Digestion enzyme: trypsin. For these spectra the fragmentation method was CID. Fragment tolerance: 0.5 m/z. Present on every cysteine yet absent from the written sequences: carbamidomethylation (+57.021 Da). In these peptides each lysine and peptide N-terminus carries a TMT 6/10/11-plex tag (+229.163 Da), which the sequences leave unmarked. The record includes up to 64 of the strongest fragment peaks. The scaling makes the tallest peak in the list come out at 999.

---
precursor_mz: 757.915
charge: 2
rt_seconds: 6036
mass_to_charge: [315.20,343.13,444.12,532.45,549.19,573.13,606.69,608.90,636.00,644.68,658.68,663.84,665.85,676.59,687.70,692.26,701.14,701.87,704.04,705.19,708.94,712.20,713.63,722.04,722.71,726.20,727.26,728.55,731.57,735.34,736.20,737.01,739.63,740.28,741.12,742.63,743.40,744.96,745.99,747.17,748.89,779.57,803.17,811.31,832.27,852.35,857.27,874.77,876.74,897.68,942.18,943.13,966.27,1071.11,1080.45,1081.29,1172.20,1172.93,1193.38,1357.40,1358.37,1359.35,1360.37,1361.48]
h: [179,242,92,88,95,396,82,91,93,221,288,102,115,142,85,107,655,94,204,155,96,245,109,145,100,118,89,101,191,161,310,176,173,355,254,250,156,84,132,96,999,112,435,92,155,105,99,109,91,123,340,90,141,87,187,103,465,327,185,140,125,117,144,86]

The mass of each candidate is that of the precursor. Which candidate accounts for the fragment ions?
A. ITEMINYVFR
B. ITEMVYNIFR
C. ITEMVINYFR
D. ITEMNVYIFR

ITEMVYNIFR, candidate B. Tally of matched b and y ions: 9 for A, 14 for B, 11 for C and 10 for D.

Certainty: confident, 99%
Assigned peaks:
315.20 → a1
343.13 → b1
444.12 → b2
549.19 → y4
573.13 → b3
704.04 → b4
712.20 → y5
748.89 → precursor-H2O²⁺
803.17 → b5
811.31 → y6
942.18 → y7
943.13 → y7+i
966.27 → b6
1071.11 → y8
1080.45 → b7
1081.29 → b7+i
1172.20 → y9
1193.38 → b8